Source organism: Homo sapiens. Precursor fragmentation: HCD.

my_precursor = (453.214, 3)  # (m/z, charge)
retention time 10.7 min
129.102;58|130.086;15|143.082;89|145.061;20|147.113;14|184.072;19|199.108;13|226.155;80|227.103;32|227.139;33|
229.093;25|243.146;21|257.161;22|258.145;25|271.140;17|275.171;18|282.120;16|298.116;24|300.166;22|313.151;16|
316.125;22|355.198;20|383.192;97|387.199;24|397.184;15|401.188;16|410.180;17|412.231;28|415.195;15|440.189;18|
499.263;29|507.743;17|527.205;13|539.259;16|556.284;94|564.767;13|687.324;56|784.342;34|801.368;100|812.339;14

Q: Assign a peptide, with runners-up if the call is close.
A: AASGGGGVNMGSHQK
ID confidence: 0.99

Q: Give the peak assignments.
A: y7 = 801.368; y5 = 556.284; b2 = 143.082; y1-H2O = 129.102; y6 = 687.324; b10-H2O = 784.342; y4 = 499.263; y3 = 412.231; int. GGGG = 229.093; y2-NH3 = 258.145; y2-H2O = 257.161; int. SG = 145.061; y2 = 275.171; b7-H2O = 440.189; int. GVN = 271.140; y10^2+ = 507.743; int. GSHQ = 410.180; int. GSH = 282.120; b8-H2O = 539.259; y7^2+ = 401.188; y1-NH3 = 130.086; y1 = 147.113; y12^2+ = 564.767